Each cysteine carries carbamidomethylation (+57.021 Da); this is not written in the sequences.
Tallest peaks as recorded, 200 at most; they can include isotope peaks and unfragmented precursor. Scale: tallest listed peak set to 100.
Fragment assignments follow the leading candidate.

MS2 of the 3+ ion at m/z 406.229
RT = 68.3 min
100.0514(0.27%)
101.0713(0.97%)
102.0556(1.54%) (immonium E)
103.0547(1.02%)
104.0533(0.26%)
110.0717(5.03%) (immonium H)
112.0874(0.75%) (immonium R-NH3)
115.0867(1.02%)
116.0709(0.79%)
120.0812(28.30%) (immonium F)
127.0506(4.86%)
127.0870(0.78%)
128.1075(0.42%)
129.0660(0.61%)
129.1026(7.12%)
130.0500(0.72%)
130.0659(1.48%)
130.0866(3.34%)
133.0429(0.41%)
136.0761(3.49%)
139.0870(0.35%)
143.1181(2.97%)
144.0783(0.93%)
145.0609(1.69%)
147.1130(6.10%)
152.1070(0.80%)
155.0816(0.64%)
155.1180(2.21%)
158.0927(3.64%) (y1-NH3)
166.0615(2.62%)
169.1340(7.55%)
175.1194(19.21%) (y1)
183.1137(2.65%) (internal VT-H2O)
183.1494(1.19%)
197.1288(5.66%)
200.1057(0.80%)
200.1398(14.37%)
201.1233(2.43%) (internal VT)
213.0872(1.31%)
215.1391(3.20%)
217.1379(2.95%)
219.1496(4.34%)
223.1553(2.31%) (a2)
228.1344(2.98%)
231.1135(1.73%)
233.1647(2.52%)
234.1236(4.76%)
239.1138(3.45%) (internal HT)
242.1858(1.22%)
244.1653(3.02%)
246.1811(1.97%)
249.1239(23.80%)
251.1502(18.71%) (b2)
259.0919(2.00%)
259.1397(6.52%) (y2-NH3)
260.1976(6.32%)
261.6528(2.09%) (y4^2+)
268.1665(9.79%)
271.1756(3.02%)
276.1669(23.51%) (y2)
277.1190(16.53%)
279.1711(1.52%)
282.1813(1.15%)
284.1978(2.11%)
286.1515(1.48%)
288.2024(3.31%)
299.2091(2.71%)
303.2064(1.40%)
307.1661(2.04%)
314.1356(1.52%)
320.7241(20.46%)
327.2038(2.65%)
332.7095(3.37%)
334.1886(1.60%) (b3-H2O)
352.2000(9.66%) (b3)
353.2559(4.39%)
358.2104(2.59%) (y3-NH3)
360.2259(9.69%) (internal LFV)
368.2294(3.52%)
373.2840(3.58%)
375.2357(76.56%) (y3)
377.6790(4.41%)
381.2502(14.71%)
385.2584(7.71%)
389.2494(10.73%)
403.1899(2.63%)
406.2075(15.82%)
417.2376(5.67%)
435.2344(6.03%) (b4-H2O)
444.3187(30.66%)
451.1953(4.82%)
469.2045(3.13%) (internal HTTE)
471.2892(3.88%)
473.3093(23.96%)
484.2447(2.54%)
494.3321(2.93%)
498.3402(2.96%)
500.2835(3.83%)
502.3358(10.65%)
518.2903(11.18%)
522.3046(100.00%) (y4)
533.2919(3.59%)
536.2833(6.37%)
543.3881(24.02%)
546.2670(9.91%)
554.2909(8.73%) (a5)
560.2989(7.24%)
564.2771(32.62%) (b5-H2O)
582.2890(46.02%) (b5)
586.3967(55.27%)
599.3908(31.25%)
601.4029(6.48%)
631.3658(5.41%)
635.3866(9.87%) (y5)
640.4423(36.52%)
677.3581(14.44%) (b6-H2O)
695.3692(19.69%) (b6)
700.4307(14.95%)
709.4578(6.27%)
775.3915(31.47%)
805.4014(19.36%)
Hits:
1. IHTTELFVTR, 99%
PTMs: none | Elemental formula: C55H89N15O16 | Monoisotopic mass: 1215.6612 Da | Matched intensity: 42% | Protein: Apicoplast triosephosphate translocator APT1 (BN1205_073420, A0A0F7V2H9) | Position in protein: 105-114 | Order taken from the database: I1-H2, T4-E5

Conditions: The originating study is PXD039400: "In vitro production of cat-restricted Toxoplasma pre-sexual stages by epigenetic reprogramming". The study's record names Homo sapiens and Toxoplasma gondii RH. Sample details: strain: RH AP2XII-1 mAID / AP2XI-2 mAID; material: infected human foreskin fibroblast cells; genotype: AP2XII-1 and AP2XI-2 conditional double knockdown (auxin-inducible degron); treatment: indole-3-acetic acid (AP2 depletion); time: 48 h; medium: DMEM with 10% fetal bovine serum. Protease for the digest: trypsin. The peptides were measured on Q Exactive HF.